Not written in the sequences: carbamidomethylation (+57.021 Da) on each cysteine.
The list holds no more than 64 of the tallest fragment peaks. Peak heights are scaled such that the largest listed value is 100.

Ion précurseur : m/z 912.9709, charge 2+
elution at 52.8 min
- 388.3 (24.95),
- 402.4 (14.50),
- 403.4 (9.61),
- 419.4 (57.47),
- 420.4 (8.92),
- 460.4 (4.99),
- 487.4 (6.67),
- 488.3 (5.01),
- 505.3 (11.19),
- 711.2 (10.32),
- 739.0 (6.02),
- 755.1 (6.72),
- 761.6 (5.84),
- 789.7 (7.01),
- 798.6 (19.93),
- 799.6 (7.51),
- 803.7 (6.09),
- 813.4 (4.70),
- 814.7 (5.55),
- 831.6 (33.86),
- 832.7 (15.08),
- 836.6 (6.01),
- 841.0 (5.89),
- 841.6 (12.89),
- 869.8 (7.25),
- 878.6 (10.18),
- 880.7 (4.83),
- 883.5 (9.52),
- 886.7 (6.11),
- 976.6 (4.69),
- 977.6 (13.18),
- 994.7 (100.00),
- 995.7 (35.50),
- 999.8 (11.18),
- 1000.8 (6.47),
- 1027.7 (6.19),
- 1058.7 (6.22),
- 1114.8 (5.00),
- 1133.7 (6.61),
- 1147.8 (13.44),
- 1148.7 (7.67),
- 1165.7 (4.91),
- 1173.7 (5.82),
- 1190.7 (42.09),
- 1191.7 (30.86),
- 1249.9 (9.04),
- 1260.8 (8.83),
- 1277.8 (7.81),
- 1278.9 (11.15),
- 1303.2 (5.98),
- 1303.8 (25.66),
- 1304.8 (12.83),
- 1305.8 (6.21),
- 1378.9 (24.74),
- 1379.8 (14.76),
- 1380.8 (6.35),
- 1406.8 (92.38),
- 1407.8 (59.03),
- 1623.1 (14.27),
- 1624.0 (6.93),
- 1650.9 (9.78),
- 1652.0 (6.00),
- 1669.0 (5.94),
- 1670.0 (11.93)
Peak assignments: y3 419.4, y6 798.6, y8 994.7, y13^2 739.0, y15^2 841.0, y16^2 869.8, b6 505.3, b9 831.6, b11 1027.7, b12 1114.8, b13 1277.8, b14 1406.8, b16 1650.9, y3-NH3 402.4, y7-NH3 880.7, y8-H2O 976.6, y8-NH3 977.6, y9-NH3 1133.7, y10-NH3 1190.7, y11-NH3 1303.8, b5-H2O 388.3, b6-H2O 487.4, b9-H2O 813.4, b13-NH3 1260.8, a14 1378.9, y3 iso1 420.4, y6 iso1 799.6, b9 iso1 832.7, y8 iso1 995.7, y10-NH3 iso1 1191.7, y11-NH3 iso1 1304.8, b14 iso1 1407.8, b16 iso1 1652.0
Best match: SGGFGVIGRPVSYEPFR (almost certain)
PTMs: none
Chemical formula: C84H125N23O23
Calculated mass: 1823.9319 Da
Precursor error: -2.5 ppm
Matched intensity: 74%
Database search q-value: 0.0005
Taxon: Drosophila melanogaster
Residues the ladder does not order: G3-F4, G5-V6, I7-R9, P10-V11, P15-F16

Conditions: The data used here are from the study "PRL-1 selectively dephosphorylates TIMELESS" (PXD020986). The sample derives from Drosophila melanogaster. tagged TIM or PER with kinases, plus PRL-1 or PRL-1 dsRNA. The sample was digested using trypsin. Spectra were recorded on LTQ Orbitrap Elite using CID fragmentation. Fragment m/z values are accurate only to about 0.5.